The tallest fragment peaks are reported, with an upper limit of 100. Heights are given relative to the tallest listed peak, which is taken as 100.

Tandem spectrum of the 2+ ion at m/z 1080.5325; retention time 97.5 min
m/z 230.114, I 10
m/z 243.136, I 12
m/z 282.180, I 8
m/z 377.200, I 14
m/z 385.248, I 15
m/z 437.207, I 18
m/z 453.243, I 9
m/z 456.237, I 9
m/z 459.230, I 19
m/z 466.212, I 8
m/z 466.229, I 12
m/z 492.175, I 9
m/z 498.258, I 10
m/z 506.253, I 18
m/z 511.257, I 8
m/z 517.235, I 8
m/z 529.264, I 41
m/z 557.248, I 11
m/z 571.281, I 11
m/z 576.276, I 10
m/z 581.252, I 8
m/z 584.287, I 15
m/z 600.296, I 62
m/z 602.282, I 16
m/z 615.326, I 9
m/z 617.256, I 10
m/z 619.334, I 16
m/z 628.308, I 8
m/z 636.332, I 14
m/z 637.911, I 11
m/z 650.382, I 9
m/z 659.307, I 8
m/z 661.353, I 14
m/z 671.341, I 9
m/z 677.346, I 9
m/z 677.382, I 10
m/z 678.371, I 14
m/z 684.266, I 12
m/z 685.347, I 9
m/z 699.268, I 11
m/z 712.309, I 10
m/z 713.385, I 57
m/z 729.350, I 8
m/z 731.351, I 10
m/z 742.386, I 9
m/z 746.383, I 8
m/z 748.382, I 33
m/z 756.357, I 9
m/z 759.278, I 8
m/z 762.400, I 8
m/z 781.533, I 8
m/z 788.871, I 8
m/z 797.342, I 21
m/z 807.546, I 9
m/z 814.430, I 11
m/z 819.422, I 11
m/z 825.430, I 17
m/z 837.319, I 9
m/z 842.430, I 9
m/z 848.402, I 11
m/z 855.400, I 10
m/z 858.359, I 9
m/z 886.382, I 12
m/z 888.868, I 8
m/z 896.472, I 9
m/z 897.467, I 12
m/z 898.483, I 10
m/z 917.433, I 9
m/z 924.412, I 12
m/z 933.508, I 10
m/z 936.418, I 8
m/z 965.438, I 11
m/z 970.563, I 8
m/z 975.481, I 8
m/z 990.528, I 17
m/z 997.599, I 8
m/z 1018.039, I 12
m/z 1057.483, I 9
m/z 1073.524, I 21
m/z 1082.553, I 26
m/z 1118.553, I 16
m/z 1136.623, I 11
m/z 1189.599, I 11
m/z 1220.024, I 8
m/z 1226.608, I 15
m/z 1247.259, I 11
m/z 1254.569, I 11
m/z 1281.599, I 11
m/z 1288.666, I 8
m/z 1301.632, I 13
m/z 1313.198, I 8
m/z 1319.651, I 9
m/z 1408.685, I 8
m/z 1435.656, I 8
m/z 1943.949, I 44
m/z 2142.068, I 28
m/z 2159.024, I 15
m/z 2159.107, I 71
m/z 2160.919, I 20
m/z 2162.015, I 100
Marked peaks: 377.200 = y3 +ETK, 506.253 = y4 +E, 619.334 = y5 +L, 748.382 = y6 +E, 1118.553 = y10, 1189.599 = y11 +A, 1943.949 = y18, 529.264 = b5, 600.296 = b6 +A, 713.385 = b7 +L, 842.430 = b8 +E, 731.351 = y6-NH3, 1301.632 = y12-NH3, 511.257 = b5-H2O, 1281.599 = b13-H2O, 814.430 = a8
Interpretation: SEIQAALEEAEGALELEETK - very high
Modifications: none
Precursor error: +1.1 ppm
Intensity explained: 25%
Cleavages seen: 11 of 19
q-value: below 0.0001
Organism: Homo sapiens
Precursor neutral mass: 2159.050 Da

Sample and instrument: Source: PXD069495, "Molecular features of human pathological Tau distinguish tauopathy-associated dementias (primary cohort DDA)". Sample source (organism): Homo sapiens. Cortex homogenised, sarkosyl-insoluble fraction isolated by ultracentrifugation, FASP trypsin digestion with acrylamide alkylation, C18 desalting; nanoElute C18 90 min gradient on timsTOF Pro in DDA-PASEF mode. The sample: material: cerebral cortex; clinical group: Alzheimer disease; extract: sarkosyl-insoluble fraction. Digestion protease: trypsin. Instrument | timsTOF Pro.